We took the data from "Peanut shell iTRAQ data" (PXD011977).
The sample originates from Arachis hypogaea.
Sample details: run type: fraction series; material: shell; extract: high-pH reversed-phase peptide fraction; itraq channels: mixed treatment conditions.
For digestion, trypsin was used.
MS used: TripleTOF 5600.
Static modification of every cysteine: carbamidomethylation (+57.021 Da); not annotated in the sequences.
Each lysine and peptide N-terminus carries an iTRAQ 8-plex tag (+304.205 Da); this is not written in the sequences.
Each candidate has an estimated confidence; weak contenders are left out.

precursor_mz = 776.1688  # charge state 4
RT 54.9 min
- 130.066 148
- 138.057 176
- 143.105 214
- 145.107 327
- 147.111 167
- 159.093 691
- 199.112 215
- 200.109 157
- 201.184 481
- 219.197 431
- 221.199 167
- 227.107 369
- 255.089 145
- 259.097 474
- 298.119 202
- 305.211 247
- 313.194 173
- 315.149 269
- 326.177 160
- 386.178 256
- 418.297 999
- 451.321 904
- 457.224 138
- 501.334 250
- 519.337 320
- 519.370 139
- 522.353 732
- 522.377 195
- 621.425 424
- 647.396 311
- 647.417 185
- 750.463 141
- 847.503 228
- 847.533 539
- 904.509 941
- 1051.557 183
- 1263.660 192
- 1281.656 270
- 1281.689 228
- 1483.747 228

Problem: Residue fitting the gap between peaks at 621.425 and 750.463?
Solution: A gap of 129.038 fits glutamate (E), residue mass 129.043.

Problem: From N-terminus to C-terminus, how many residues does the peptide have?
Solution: It contains 22 residues.

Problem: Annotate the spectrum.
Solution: y1 +K at 451.321, y2 +A at 522.353, y3 +V at 621.425, y4 +E at 750.463, y5 +P at 847.533, b1 +I at 418.297, b2 +T at 519.337, b3 +Q at 647.396, b5 +QE at 904.509, b6 +F at 1051.557, b8 +TE at 1281.656, b10 +MA at 1483.747, b2-H2O at 501.334, b8-H2O at 1263.660, W immonium at 159.093, intact tag at 305.211

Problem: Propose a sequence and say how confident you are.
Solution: ITQQEFTEMAWQAIVSSPEVAK 90%; alternatively ITQQEFTEM[Oxidation]AWQAIVSAPEVAK 5%
The evidence is split between these peptides.

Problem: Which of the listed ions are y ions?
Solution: y1, y2, y3, y4 and y5.

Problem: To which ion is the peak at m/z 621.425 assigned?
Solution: m/z 621.425 = y3; the last 3 residues (VAK), charge 1+.